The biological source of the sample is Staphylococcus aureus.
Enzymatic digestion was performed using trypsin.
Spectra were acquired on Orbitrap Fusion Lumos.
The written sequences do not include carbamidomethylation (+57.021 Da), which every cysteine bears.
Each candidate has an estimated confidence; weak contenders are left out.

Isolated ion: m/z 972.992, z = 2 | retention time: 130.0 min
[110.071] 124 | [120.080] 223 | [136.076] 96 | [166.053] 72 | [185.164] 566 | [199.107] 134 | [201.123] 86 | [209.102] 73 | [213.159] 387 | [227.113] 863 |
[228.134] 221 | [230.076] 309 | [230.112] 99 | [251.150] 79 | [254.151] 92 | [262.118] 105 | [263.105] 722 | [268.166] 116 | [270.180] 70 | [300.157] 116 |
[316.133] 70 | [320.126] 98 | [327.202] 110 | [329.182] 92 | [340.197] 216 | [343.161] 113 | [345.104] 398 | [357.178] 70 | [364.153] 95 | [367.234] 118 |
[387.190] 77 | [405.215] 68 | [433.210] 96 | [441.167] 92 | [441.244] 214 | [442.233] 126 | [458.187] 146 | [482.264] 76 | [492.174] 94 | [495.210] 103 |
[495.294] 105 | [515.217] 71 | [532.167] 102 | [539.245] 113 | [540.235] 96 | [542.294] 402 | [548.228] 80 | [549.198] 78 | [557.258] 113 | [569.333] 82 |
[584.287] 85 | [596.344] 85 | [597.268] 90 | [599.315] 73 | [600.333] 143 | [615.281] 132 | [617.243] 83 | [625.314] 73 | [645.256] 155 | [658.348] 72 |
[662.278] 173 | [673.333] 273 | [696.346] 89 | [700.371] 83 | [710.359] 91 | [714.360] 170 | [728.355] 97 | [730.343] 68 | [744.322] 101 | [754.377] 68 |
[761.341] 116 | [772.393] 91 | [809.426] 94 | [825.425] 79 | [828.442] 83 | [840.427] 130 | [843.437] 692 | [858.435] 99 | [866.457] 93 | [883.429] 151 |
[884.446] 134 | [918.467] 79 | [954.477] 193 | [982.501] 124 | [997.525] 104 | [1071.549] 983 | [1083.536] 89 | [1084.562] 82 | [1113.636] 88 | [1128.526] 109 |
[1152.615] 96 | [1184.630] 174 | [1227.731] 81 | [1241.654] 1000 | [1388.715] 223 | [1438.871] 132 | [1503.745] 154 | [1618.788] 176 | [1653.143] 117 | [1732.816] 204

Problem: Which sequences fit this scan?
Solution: VLNDDFGLVEGLMTTIHA
Est. probability: 99%

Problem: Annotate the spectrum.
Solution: y2 (227.113), y3 (340.197), y4 (441.244), y5 (542.294), y6 (673.333), y8 (843.437), y10 (1071.549), y11 (1184.630), y12 (1241.654), y13 (1388.715), y14 (1503.745), y15 (1618.788), y16 (1732.816), b2 (213.159), b3 (327.202), b4 (442.233), b5 (557.258), b7 (761.341), y2-H2O (209.102), y8-H2O (825.425), y9-H2O (954.477), b5-H2O (539.245), b7-NH3 (744.322), a2 (185.164), int LN (228.134), int ND (230.076), int IH (251.150), int GLV (270.180), int EGL (300.157), int DFG (320.126), int LND (343.161), int NDD (345.104), int DFGL (433.210), int LNDD (458.187), int NDDF (492.174), imm H (110.071), imm F (120.080)

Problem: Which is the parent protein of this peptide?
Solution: Glyceraldehyde-3-phosphate dehydrogenase (gapA, P0A038), residues 162 to 179 (shared; other genes: 10).

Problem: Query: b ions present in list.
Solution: b2, b3, b4, b5 and b7.

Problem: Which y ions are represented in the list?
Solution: y2, y3, y4, y5, y6, y8, y10, y11, y12, y13, y14, y15 and y16.